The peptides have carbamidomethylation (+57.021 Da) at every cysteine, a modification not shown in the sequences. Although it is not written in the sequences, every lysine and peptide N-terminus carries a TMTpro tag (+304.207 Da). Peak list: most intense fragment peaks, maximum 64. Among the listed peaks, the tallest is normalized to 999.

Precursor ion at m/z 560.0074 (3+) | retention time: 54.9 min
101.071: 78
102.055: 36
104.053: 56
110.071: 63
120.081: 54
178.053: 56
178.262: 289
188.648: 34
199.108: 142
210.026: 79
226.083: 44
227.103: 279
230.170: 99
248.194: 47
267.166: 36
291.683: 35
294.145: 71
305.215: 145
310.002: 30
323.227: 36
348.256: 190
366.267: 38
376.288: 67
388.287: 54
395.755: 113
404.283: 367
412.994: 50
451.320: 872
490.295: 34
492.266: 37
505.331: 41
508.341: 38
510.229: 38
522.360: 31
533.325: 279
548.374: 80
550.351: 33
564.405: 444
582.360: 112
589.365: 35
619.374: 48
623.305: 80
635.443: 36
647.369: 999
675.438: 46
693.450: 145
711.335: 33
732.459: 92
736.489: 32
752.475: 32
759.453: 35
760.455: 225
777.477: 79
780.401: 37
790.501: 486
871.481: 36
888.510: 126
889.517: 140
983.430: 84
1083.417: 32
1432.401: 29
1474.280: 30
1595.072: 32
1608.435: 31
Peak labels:
imm(Q) 101.071
imm(E) 102.055
int PE-CO 199.108
int PE 227.103
whole tag 305.215
a1+ 376.288
y4++ 395.755
b1+ 404.283
y1+ 451.320
a2+ 505.331
b2+ 533.325
y2+ 564.405
a3+ 619.374
b3+ 647.369
y3-H2O+ 675.438
y3+ 693.450
a4+ 732.459
b4+ 760.455
y4+ 790.501
b5-NH3+ 871.481
b5+ 888.510
b5+ iso1 889.517
Best match: VENLQPEIK
Confidence in the match: almost certain, 99%
Chemical formula: C63[13C]14H130N14[15N]4O22
Precursor mass error: +2.7 ppm
Explained intensity: 68%
Protein's organism: Mus musculus
Neutral mass: 1677.000 Da
Stretches of unproven order: none

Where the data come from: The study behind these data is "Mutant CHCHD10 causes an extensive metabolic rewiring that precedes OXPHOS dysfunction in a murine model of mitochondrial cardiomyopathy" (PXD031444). The specimen is from Mus musculus. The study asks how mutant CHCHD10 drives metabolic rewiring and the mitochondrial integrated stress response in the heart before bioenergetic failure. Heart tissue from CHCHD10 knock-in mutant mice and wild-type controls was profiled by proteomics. Sample details: material: heart. The protease used was trypsin. Fragment spectra were generated by HCD and measured on Orbitrap Fusion Lumos.